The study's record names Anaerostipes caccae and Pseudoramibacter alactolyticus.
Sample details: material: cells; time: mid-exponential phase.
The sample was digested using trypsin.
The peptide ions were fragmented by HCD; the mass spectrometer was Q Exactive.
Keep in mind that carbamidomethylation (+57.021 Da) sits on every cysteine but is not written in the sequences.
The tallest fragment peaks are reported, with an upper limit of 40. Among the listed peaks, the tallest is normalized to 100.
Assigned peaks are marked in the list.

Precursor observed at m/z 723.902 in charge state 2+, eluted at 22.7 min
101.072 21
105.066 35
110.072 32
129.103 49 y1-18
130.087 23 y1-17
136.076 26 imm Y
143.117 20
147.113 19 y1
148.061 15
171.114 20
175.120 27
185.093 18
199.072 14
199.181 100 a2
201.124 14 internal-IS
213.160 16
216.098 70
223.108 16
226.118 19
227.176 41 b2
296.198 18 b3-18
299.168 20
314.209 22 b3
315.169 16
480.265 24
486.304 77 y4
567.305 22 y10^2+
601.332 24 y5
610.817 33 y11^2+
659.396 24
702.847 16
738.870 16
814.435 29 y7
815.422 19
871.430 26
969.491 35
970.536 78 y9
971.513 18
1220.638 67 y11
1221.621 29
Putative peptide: LISYGVNVDPNKK [99%]
PTMs: none
Calculated monoisotopic mass: 1445.7878 Da
Share of listed intensity explained: 53%
Bonds covered: 7 of 12
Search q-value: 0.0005
Species: Anaerostipes caccae
Residues whose order the peaks leave open: G5-V6, N7-V8, P10-K12